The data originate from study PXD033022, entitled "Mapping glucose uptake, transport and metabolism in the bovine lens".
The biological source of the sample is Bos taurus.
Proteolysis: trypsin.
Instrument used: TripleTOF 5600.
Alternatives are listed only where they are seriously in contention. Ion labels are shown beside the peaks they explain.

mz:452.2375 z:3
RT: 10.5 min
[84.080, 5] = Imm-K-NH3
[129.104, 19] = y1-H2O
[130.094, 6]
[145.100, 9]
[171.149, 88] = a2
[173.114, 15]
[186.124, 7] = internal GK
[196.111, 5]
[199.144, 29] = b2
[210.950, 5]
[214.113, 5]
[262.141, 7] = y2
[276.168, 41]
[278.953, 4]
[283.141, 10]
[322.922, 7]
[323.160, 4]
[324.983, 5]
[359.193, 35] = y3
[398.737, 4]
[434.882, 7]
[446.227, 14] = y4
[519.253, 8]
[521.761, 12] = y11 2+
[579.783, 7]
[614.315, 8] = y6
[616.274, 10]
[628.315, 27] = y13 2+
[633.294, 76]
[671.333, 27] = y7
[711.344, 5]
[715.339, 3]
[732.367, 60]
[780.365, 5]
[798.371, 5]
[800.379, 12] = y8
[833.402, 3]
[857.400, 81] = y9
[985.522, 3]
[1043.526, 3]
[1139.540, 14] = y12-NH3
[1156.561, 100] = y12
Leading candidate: VVNGKGEGPASPDK
ID confidence: 99%
Competing matches: nothing close
Mods: none
Calculated monoisotopic mass: 1353.6888 Da
Precursor mass error: +1.3 ppm
Explained intensity: 60%
Bond coverage: 10 of 13
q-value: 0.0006
Protein: Neuronal cell adhesion molecule (NRCAM, A0A3Q1M3L7)
Observed mass: 1353.691 Da
Order taken from the database: G4-K5, P9-A10, D13-K14